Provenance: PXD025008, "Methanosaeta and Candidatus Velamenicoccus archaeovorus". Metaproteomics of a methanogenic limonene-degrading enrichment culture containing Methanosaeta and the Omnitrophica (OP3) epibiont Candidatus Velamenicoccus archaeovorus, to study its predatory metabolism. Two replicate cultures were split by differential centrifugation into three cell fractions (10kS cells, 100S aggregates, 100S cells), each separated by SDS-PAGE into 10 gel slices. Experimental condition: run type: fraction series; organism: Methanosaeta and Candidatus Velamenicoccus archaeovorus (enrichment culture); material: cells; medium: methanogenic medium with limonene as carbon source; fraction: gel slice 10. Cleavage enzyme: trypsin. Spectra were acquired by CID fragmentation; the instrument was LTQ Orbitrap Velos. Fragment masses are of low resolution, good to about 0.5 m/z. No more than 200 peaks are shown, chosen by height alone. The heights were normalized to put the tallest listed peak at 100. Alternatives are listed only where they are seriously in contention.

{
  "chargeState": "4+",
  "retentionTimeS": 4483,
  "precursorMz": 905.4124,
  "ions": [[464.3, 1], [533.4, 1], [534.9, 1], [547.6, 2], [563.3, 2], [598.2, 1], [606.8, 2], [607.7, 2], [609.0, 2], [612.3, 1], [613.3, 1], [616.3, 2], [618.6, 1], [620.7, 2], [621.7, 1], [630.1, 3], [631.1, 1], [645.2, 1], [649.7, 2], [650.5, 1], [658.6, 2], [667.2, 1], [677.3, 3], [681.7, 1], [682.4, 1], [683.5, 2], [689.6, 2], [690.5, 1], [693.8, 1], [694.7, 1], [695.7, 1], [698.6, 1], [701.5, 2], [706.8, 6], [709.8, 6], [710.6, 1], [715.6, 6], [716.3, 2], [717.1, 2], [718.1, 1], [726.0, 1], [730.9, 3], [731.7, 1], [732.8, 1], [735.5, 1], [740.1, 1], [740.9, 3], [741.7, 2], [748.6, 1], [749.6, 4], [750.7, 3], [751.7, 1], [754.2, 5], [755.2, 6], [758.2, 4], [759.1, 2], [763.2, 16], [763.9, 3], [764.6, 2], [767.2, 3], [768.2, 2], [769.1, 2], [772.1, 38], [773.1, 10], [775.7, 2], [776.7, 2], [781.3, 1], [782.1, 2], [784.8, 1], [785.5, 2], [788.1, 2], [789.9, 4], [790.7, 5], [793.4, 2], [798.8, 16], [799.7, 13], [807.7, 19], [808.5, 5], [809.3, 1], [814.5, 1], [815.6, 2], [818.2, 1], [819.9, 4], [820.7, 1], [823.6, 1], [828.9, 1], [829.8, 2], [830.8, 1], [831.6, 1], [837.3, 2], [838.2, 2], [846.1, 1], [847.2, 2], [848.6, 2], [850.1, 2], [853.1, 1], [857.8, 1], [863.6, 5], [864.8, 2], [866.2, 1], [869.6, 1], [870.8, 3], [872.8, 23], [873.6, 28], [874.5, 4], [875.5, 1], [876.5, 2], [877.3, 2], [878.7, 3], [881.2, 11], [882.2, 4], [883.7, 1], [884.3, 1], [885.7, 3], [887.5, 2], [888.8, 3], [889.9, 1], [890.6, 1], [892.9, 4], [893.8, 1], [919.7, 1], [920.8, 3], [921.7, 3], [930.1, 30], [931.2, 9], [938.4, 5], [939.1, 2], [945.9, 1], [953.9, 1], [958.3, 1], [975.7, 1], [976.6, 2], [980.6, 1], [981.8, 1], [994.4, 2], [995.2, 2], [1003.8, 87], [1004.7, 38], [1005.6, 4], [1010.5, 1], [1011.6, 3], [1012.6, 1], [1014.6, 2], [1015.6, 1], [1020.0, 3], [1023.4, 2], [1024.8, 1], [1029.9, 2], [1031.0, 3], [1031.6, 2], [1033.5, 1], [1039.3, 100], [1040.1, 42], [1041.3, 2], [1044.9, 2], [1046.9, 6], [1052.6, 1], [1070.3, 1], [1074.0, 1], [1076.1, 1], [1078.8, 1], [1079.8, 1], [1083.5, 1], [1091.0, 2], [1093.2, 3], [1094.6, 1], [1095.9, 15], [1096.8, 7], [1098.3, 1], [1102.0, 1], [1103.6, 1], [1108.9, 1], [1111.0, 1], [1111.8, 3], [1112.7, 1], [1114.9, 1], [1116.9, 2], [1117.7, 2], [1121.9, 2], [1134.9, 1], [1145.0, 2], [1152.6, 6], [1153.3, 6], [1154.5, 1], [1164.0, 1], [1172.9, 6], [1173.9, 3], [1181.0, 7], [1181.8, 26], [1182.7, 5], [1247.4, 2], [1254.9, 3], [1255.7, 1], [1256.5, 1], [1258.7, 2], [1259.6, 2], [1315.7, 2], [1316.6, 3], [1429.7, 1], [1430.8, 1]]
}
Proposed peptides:
  YYHVNADM[Oxidation]TFGNLAFNPDDYHAAVDEVIAAMK (near certain)
Modified residues: oxidation on M8 | Monoisotopic mass: 3617.6232 Da | Mass error: -0.7 ppm | Intensity explained: 37% | Backbone bonds with an ion: 7 of 31 | Observed mass: 3617.620 Da | Stretches of unproven order: Y1-N5, A6-F10, G11-N12, P17-K32
Annotation:
1039.3 → y19²⁺
1003.8 → y18²⁺
772.1 → b13²⁺
930.1 → y17²⁺
872.8 → y16²⁺
807.7 → b14²⁺
1095.9 → y20²⁺
881.2 → b15²⁺
1181.0 → y22²⁺
677.3 → b5